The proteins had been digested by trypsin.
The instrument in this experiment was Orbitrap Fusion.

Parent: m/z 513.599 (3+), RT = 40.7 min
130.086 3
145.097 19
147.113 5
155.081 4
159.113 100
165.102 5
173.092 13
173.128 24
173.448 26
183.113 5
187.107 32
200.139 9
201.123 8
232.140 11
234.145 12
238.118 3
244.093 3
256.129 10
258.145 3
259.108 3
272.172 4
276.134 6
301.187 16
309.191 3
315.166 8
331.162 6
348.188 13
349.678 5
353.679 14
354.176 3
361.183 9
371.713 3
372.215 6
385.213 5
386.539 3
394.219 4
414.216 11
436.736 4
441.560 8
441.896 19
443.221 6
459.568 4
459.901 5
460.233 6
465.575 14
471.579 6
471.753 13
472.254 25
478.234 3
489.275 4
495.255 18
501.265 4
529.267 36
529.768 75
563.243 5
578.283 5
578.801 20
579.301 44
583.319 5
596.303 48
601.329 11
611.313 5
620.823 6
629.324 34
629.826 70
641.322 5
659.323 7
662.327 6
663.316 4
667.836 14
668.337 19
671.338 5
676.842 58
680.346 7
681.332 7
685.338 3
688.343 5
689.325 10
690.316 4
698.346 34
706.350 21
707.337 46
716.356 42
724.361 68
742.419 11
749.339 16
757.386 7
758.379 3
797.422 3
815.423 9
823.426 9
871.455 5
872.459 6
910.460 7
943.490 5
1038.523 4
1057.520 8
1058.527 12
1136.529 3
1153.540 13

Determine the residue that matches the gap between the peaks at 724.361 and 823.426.
Measured gap 99.065 versus residue mass 99.068: a match to valine (V).

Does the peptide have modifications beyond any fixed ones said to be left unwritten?
Modifications to report: none.

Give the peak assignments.
147.113: y1
234.145: y2
348.188: y3
495.255: y4
596.303: y5
724.361: y6
823.426: y7
910.460: y8
1038.523: y9
1153.540: y10
641.322: y11++
676.842: y12++
187.107: b2
258.145: b3
501.265: b5
629.324: b6
315.166: b6++
716.356: b7
815.423: b8
943.490: b9
130.086: y1-NH3
331.162: y3-NH3
478.234: y4-NH3
706.350: y6-H2O
707.337: y6-NH3
353.679: y6-H2O++
1136.529: y10-NH3
667.836: y12-H2O++
668.337: y12-NH3++
611.313: b6-H2O
698.346: b7-H2O
349.678: b7-H2O++
797.422: b8-H2O
159.113: a2
601.329: a6
200.139: int AK
244.093: int DQ
443.221: int AKDQ

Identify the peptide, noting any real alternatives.
SVAKDQSVQTFNSK
Confidence in the match: almost certain

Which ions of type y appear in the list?
y1, y2, y3, y4, y5, y6, y7, y8, y9, y10, y11 and y12.